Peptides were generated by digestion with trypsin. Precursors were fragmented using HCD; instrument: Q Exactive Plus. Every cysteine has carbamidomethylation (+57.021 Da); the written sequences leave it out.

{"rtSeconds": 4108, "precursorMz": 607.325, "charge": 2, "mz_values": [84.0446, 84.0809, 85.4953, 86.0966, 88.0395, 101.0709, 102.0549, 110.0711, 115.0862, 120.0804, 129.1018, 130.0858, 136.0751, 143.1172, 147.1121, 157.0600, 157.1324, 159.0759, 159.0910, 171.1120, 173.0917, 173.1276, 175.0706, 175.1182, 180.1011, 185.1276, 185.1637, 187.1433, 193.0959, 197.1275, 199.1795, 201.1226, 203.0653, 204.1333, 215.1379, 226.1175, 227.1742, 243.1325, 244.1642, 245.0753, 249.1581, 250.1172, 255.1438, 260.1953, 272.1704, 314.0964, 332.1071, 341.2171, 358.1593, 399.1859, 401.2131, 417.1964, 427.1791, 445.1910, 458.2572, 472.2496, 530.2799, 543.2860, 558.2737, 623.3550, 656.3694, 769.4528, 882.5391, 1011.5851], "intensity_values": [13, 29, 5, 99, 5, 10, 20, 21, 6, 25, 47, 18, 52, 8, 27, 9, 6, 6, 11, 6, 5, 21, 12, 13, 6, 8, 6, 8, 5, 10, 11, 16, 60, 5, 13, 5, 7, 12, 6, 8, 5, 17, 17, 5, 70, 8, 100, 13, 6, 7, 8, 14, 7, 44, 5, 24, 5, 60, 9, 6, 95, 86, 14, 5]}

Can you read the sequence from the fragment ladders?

The precursor at m/z 607.325 with charge 2+ has a neutral mass of 1212.635 Da.

y ladder (C-terminus first), start = water + proton (19.018):
y1 175.1182: +156.1004 = R
y2 272.1704: +97.0522 = P
y3 401.2131: +129.0427 = E
y4 472.2496: +71.0365 = A
y5 543.2860: +71.0364 = A
y6 656.3694: +113.0834 = L/I
y7 769.4528: +113.0834 = L/I
y8 882.5391: +113.0863 = L/I
y9 1011.5851: +129.0460 = E
Last y ion to whole peptide (MH+): 202.06 = a gap, perhaps A + M, or D + S

We read the b series from the N-terminus, starting from a proton (1.007):
b2 203.0653: +202.0580 = a gap, perhaps A + M, or D + S
b3 332.1071: +129.0418 = E
b4 445.1910: +113.0839 = L/I
b5 558.2737: +113.0827 = L/I

Sequence with mass gaps: [202.0580]ELLLAAEPR. Any L could be I.

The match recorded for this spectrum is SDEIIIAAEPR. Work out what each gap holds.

SD weighs 202.059, for the gap of 202.0580.
The whole peptide comes to 1212.635 Da, against 1212.635 measured.

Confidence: very strong
Peaks accounted for: y1+ 175.1182 | y2+ 272.1704 | y3+ 401.2131 | y4+ 472.2496 | y5+ 543.2860 | y6+ 656.3694 | y7+ 769.4528 | y8+ 882.5391 | y9+ 1011.5851 | b2+ 203.0653 | b3+ 332.1071 | b4+ 445.1910 | b5+ 558.2737 | y2-NH3+ 255.1438 | b3-H2O+ 314.0964 | b4-H2O+ 427.1791 | a2+ 175.0706 | a4+ 417.1964 | a5+ 530.2799 | internal IA-CO 157.1324 | internal IA 185.1276 | internal II-CO 199.1795 | internal EI-CO 215.1379 | internal II 227.1742 | internal EI 243.1325 | internal DE 245.0753 | internal DEI 358.1593 | imm. E-H2O 84.0446 | imm. L/I 86.0966 | imm. D 88.0395 | imm. E 102.0549